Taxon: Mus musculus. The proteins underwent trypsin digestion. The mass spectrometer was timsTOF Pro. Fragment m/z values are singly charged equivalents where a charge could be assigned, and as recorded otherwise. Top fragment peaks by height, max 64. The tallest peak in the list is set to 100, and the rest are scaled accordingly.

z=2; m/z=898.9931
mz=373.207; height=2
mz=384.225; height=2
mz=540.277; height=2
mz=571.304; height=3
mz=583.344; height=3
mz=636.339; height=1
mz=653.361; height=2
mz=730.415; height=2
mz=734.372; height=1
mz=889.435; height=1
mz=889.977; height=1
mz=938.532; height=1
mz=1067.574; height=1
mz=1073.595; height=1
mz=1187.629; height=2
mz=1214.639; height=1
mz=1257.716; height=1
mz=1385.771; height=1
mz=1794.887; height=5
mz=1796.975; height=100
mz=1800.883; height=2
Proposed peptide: PTNVQLAK[+86.0368]EFPLPEK - 0.40
Precursor neutral mass: 1795.972 Da
Matched peaks: 1796.975 [prec], 583.344 [y5], 373.207 [y3], 730.415 [y6], 653.361 [b6], 540.277 [b5], 1073.595 [y8], 938.532 [b8], 1067.574 [b9], 1385.771 [y11], 889.977 [prec-H2O^2], 1214.639 [b10], 1257.716 [y10], 636.339 [b6-NH3]